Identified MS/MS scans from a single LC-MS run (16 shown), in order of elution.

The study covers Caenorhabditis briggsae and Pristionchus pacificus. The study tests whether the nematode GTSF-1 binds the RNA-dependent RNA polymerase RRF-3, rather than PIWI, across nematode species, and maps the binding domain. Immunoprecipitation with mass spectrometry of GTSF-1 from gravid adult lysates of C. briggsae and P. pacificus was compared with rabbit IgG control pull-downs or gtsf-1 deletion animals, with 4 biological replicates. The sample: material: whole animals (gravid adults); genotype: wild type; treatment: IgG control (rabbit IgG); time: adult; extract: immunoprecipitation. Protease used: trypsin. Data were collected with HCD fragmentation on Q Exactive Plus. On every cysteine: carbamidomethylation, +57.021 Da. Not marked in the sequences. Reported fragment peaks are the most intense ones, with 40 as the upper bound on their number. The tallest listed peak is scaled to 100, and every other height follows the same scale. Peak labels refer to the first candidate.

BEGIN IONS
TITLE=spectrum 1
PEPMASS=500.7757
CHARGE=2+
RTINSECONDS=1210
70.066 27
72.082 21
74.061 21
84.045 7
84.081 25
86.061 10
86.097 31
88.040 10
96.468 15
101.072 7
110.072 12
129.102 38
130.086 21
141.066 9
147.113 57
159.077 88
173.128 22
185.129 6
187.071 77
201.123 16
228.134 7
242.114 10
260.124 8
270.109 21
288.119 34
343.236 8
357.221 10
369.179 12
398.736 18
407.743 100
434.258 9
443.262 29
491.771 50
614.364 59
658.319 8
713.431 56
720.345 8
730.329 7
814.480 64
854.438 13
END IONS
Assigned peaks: 70.066: Imm-P, 72.082: Imm-V, 74.061: Imm-T, 84.081: Imm-K-NH3, 88.040: a1+, 129.102: y1-H2O+, 130.086: y1-NH3+, 147.113: y1+, 159.077: a2+, 173.128: internal TV-CO, 187.071: b2+, 201.123: internal TV, 260.124: a3+, 270.109: b3-H2O+, 288.119: b3+, 343.236: y3+, 357.221: y6++, 369.179: b4-H2O+, 398.736: y7-H2O++, 407.743: y7++, 434.258: y8-H2O++, 443.262: y8++, 491.771: p-H2O++, 614.364: y5+, 658.319: b6+, 713.431: y6+, 814.480: y7+, 854.438: b8+
ID: DATVDRPVK (prob. 0.99)
Calculated mass: 999.5349 Da

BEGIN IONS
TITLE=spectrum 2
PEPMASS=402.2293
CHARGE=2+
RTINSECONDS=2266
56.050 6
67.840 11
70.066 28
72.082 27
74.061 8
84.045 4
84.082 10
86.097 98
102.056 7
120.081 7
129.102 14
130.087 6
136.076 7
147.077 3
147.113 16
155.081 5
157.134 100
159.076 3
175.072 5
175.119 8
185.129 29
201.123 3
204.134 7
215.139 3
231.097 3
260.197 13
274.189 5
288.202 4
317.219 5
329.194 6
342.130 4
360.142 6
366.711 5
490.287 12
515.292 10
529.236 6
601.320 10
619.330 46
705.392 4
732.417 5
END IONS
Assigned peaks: 74.061: Imm-T, 84.045: Imm-E-H2O, 84.082: Imm-K-NH3, 86.097: Imm-L/I, 102.056: Imm-E, 129.102: y1-H2O+, 130.087: y1-NH3+, 147.113: y1+, 157.134: a2+, 185.129: b2+, 231.097: internal ET, 260.197: y2+, 342.130: internal ETE-H2O, 360.142: internal ETE, 366.711: y6++, 490.287: y4+, 601.320: y5-H2O+, 619.330: y5+, 732.417: y6+
ID: ALETELK (prob. 0.98)
Calculated mass: 802.4436 Da

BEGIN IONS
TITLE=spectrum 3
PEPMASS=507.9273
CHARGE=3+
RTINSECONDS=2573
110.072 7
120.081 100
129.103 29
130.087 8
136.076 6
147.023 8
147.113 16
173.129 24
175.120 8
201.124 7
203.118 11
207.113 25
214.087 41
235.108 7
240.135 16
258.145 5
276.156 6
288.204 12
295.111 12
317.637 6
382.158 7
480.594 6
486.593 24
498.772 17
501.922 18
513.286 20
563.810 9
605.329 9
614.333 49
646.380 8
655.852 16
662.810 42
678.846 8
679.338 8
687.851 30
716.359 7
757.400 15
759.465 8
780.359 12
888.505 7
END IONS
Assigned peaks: 110.072: Imm-H, 120.081: Imm-F, 129.103: y1-H2O+, 130.087: y1-NH3+, 147.113: y1+, 258.145: y2-H2O+, 276.156: y2+, 295.111: b2+, 317.637: b5++, 382.158: b6++, 486.593: p-CH4SO+++, 501.922: p-H2O+++, 513.286: y8++, 563.810: y9++, 605.329: y10-H2O++, 614.333: y10++, 646.380: y5+, 655.852: y11-CH4SO++, 678.846: y11-H2O++, 687.851: y11++, 759.465: y6+, 888.505: y7+
ID: FM[Oxidation]TTHEIEKLEK (prob. 0.99)
Calculated mass: 1520.7545 Da

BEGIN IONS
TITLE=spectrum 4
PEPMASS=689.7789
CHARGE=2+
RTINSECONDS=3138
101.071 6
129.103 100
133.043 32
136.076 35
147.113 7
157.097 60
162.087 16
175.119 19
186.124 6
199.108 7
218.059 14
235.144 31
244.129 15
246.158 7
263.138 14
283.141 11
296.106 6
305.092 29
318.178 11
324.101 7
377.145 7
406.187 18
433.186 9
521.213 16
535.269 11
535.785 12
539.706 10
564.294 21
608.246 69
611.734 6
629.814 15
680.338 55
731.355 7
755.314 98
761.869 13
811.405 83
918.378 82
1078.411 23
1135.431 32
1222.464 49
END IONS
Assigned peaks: 129.103: a2+, 133.043: Imm-C(cam), 136.076: Imm-Y, 157.097: b2+, 175.119: y1+, 218.059: internal GC, 244.129: b3+, 246.158: y2+, 283.141: b4-H2O+, 296.106: internal CY-CO, 305.092: internal SGC, 324.101: internal CY, 406.187: y3+, 521.213: y4+, 539.706: y8++, 608.246: y5+, 611.734: y10++, 755.314: y6+, 918.378: y7+, 1078.411: y8+, 1135.431: y9+, 1222.464: y10+
ID: GVSGCYFSDCAR (prob. 0.99)
Calculated mass: 1377.5442 Da

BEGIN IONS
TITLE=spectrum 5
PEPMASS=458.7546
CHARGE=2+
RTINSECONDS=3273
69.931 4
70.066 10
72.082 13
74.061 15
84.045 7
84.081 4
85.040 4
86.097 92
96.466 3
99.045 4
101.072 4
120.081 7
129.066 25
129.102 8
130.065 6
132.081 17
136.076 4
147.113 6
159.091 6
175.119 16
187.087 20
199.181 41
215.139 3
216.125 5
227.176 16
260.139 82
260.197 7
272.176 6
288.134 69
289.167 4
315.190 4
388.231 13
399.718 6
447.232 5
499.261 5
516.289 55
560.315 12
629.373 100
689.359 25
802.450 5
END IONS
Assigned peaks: 72.082: Imm-V, 74.061: a1+, 84.045: Imm-Q-NH3, 86.097: Imm-L/I, 101.072: Imm-Q, 159.091: Imm-W, 175.119: y1+, 260.139: a2+, 288.134: b2+, 315.190: y5++, 388.231: y3+, 399.718: y6-NH3++, 499.261: y4-NH3+, 516.289: y4+, 629.373: y5+
ID: TWIQVNR (prob. 0.99)
Calculated mass: 915.4926 Da

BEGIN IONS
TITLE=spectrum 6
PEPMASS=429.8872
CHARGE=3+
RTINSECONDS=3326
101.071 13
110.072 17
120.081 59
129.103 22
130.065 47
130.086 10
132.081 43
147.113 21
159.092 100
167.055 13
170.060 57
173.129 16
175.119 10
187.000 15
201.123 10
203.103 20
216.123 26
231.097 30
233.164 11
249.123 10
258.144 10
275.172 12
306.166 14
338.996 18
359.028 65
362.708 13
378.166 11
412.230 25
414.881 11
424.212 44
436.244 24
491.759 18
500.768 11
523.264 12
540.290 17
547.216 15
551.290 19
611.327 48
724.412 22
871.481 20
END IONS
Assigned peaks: 101.071: Imm-Q, 110.072: Imm-H, 120.081: Imm-F, 129.103: y1-H2O+, 130.086: y1-NH3+, 147.113: y1+, 159.092: Imm-W, 203.103: internal TE-CO, 231.097: internal TE, 258.144: y2-NH3+, 275.172: y2+, 306.166: y5++, 362.708: y6++, 378.166: internal TEF, 412.230: y3+, 424.212: p-NH3+++, 436.244: y7++, 491.759: y8-H2O++, 500.768: y8++, 523.264: y4-NH3+, 540.290: y4+, 551.290: y9++, 611.327: y5+, 724.412: y6+, 871.481: y7+
ID: WTEFLAQHQK (prob. 0.99)
Calculated mass: 1286.6408 Da

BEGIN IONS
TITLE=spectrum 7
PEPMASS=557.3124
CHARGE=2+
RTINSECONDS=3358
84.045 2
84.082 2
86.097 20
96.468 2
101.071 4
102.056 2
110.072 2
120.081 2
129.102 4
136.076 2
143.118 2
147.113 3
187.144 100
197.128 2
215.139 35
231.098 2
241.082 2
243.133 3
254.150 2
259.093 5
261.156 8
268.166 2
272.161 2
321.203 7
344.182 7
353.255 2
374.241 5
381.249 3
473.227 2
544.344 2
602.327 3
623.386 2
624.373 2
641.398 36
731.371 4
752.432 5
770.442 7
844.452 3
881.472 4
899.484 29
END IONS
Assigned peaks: 84.045: Imm-E-H2O, 84.082: Imm-K-NH3, 86.097: Imm-L/I, 102.056: Imm-E, 129.102: y1-H2O+, 147.113: y1+, 187.144: a2+, 197.128: b2-H2O+, 215.139: b2+, 231.098: internal EE-CO, 241.082: internal EE-H2O, 243.133: internal LE, 259.093: internal EE, 261.156: y2+, 268.166: internal PGL, 321.203: y6++, 344.182: b3+, 374.241: y3+, 381.249: internal PGLI, 473.227: b4+, 544.344: y5+, 624.373: y6-NH3+, 641.398: y6+, 752.432: y7-H2O+, 770.442: y7+, 881.472: y8-H2O+, 899.484: y8+
ID: TLEEPGLINK (prob. 0.99)
Calculated mass: 1112.6077 Da

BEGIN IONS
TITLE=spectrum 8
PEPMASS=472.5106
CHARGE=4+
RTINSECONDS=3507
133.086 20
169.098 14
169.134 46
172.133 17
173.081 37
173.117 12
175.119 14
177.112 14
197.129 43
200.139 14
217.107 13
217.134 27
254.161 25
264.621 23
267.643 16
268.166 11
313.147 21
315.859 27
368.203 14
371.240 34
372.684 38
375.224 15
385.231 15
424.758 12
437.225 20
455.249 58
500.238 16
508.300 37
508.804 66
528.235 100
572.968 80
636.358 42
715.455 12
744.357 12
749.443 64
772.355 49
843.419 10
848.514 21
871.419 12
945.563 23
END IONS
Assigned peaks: 169.098: internal AP, 169.134: internal PV-CO, 175.119: y1+, 197.129: internal PV, 254.161: b2+, 264.621: b4++, 268.166: internal VAP, 313.147: b5++, 315.859: y8+++, 368.203: b3+, 371.240: y3+, 375.224: y6++, 424.758: y7++, 500.238: a4+, 508.300: y4+, 508.804: y9++, 528.235: b4+, 636.358: y5+, 744.357: a6+, 749.443: y6+, 772.355: b6+, 848.514: y7+, 871.419: b7+, 945.563: y8+
ID: RPNCPFVAPVIQHPVR (prob. 0.99)
Calculated mass: 1886.0097 Da

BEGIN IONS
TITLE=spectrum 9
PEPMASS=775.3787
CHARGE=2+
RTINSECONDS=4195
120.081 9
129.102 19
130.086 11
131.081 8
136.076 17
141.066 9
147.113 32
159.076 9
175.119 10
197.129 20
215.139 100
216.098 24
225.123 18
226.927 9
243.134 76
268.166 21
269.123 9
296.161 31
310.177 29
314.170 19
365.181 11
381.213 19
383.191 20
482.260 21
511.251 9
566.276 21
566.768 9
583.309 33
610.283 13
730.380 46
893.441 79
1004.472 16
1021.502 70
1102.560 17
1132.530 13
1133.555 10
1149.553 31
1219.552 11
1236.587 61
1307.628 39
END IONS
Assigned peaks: 120.081: Imm-F, 129.102: y1-H2O+, 130.086: y1-NH3+, 131.081: internal AS-CO, 136.076: Imm-Y, 141.066: internal AS-H2O, 147.113: y1+, 159.076: internal AS, 215.139: a2+, 216.098: internal SQ, 225.123: b2-H2O+, 243.134: b2+, 296.161: b3-H2O+, 310.177: y2+, 314.170: b3+, 381.213: y3+, 383.191: b4-H2O+, 482.260: y4+, 511.251: y8++, 566.276: y5-NH3+, 566.768: y9-NH3++, 583.309: y5+, 610.283: y10-NH3++, 730.380: y6+, 893.441: y7+, 1004.472: y8-NH3+, 1021.502: y8+, 1132.530: y9-NH3+, 1149.553: y9+, 1219.552: y10-NH3+, 1236.587: y10+, 1307.628: y11+
ID: ELASQQYFTTAYK (prob. 0.99)
Calculated mass: 1548.7460 Da

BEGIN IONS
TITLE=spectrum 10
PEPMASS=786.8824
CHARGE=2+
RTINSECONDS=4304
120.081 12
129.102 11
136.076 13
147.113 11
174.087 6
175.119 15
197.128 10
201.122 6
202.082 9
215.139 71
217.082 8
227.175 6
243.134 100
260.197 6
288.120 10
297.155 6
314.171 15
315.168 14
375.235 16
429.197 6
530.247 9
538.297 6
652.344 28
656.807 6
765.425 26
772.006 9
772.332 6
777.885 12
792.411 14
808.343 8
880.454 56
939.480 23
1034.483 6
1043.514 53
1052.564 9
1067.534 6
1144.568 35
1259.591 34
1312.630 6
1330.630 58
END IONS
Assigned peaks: 136.076: Imm-Y, 175.119: y1+, 201.122: internal TV, 215.139: a2+, 217.082: internal DT, 243.134: b2+, 288.120: internal ADT, 314.171: b3+, 375.235: y3+, 429.197: b4+, 530.247: b5+, 538.297: y4+, 652.344: y5+, 656.807: y11-H2O++, 765.425: y6+, 777.885: p-H2O++, 808.343: b7+, 880.454: y7+, 1043.514: y8+, 1144.568: y9+, 1259.591: y10+, 1312.630: y11-H2O+, 1330.630: y11+
ID: LEADTYDINYTVR (prob. 0.99)
Calculated mass: 1571.7468 Da

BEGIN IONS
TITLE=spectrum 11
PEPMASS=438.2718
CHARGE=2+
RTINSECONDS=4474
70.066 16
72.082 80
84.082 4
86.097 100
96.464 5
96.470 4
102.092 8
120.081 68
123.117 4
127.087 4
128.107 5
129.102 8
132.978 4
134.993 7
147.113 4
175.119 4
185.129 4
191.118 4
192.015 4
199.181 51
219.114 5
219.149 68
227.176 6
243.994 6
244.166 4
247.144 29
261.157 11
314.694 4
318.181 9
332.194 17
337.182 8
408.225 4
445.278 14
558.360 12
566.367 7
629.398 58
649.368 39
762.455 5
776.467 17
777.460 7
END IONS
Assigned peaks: 72.082: Imm-V, 84.082: Imm-K-NH3, 86.097: Imm-L/I, 120.081: Imm-F, 129.102: y1-H2O+, 147.113: y1+, 185.129: internal AL, 191.118: internal FA-CO, 199.181: internal LL-CO, 219.114: internal FA, 219.149: a2+, 227.176: internal LL, 247.144: b2+, 261.157: y3+, 318.181: b3+, 332.194: y4+, 445.278: y5+, 558.360: y6+, 629.398: y7+, 776.467: y8+
ID: VFALLAGGK (prob. 0.99)
Calculated mass: 874.5276 Da

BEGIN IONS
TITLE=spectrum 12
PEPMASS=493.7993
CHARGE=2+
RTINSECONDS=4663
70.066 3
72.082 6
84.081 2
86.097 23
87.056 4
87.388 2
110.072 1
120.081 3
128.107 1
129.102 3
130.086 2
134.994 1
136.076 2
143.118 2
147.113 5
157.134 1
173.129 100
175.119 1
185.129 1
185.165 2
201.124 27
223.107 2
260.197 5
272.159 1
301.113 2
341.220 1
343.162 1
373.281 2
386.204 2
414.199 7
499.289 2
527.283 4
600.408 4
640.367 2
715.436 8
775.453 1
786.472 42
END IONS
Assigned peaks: 84.081: Imm-K-NH3, 86.097: Imm-L/I, 87.056: Imm-N, 129.102: y1-H2O+, 130.086: y1-NH3+, 147.113: y1+, 157.134: internal LA-CO, 173.129: a2+, 185.129: internal LA, 201.124: b2+, 260.197: y2+, 272.159: b3+, 301.113: internal ADN, 341.220: internal NLI, 343.162: internal DNL, 373.281: y3+, 414.199: internal LADN, 600.408: y5+, 715.436: y6+, 786.472: y7+
ID: SLADNLILK (prob. 0.99)
Calculated mass: 985.5808 Da

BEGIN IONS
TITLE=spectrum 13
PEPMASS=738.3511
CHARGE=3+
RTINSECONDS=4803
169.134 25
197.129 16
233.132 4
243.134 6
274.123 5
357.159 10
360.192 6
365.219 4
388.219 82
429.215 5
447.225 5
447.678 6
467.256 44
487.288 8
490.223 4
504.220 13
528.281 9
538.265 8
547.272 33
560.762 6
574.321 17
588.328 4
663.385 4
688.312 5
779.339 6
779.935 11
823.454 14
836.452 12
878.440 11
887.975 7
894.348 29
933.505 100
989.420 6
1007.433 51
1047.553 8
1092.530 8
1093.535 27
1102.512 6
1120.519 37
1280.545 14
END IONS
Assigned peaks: 169.134: internal PV-CO, 197.129: internal PV, 274.123: internal LC, 357.159: internal CPV, 360.192: y7-H2O++, 388.219: y4+, 447.225: internal PVYS, 447.678: b8++, 467.256: y9++, 487.288: y5+, 504.220: b9++, 538.265: y10-H2O++, 547.272: y10++, 560.762: b10++, 574.321: y6+, 836.452: y8+, 894.348: b8+, 933.505: y9+, 989.420: b9-H2O+, 1007.433: b9+, 1093.535: y10+, 1102.512: b10-H2O+, 1120.519: b10+, 1280.545: b11+
ID: FDDKSDADLLCPVYSVPGSK (prob. 0.90)
Calculated mass: 2212.0358 Da

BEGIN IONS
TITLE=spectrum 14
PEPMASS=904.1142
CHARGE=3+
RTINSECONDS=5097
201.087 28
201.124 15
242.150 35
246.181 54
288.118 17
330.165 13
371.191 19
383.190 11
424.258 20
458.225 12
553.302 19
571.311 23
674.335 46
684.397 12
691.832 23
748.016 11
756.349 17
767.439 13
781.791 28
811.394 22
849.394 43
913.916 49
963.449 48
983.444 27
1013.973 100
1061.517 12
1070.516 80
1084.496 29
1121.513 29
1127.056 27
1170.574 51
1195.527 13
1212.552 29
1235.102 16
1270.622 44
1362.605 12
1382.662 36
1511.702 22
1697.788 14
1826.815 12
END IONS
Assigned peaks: 201.087: internal AE, 201.124: internal SL, 242.150: b3+, 246.181: y2+, 288.118: internal AES, 330.165: internal ESL, 371.191: b4+, 458.225: b5+, 553.302: b6-H2O+, 571.311: b6+, 674.335: y6+, 684.397: b7+, 691.832: y13++, 756.349: y14++, 767.439: b8-H2O+, 811.394: y7+, 849.394: y15++, 913.916: y16++, 963.449: y17++, 983.444: y9+, 1013.973: y18++, 1061.517: y19-H2O++, 1070.516: y19++, 1084.496: y10+, 1127.056: y20++, 1170.574: y21++, 1195.527: y11-NH3+, 1212.552: y11+, 1235.102: y22++, 1270.622: y23++, 1382.662: y13+, 1511.702: y14+, 1697.788: y15+, 1826.815: y16+
ID: AVAESLLTVEWEGIQTGDHPESDVK (prob. 0.99)
Calculated mass: 2709.3134 Da

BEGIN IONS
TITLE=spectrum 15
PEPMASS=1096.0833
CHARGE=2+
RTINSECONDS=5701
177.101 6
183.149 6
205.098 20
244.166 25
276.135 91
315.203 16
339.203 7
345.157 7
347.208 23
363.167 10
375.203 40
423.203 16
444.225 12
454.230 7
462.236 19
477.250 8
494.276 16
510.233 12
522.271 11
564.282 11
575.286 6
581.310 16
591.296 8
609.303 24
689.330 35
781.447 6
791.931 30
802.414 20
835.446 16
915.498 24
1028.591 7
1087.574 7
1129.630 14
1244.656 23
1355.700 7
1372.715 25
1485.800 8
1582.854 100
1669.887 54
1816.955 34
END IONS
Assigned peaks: 177.101: a2+, 205.098: b2+, 244.166: y2+, 276.135: b3+, 315.203: y3+, 339.203: internal PIQ, 347.208: a4+, 375.203: b4+, 454.230: internal PIQD, 494.276: a5+, 522.271: b5+, 575.286: y5+, 581.310: a6+, 591.296: b6-H2O+, 609.303: b6+, 689.330: y6+, 791.931: y14++, 802.414: y7+, 835.446: y15++, 915.498: y8+, 1028.591: y9+, 1087.574: p-NH3++, 1129.630: y10+, 1244.656: y11+, 1355.700: y12-NH3+, 1372.715: y12+, 1485.800: y13+, 1582.854: y14+, 1669.887: y15+, 1816.955: y16+
ID: GFAVFSPIQDTILINMEAPK (prob. 0.99)
Calculated mass: 2190.1395 Da

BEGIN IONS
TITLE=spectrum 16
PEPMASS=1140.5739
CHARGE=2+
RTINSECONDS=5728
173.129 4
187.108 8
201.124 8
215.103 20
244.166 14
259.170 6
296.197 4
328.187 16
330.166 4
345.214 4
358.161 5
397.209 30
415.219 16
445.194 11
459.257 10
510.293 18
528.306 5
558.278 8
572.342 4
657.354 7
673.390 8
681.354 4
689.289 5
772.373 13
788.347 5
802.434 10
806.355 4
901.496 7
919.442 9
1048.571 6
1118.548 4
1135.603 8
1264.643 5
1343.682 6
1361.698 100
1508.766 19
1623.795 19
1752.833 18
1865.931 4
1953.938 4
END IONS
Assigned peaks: 173.129: internal LS-CO, 187.108: a2+, 201.124: internal LS, 215.103: b2+, 244.166: y2+, 328.187: b3+, 330.166: internal SLE, 345.214: y3+, 358.161: internal LED, 397.209: b4-H2O+, 415.219: b4+, 445.194: internal SLED, 459.257: y4+, 510.293: b5-H2O+, 528.306: b5+, 572.342: y5+, 673.390: y6+, 681.354: y12++, 772.373: b7+, 802.434: y7+, 901.496: y8+, 919.442: b8+, 1048.571: y9+, 1135.603: y10+, 1264.643: y11+, 1343.682: y12-H2O+, 1361.698: y12+, 1508.766: y13+, 1623.795: y14+, 1752.833: y15+, 1865.931: y16+
ID: DVLSLEDFPESFVETINTPK (prob. 0.99)
Calculated mass: 2279.1209 Da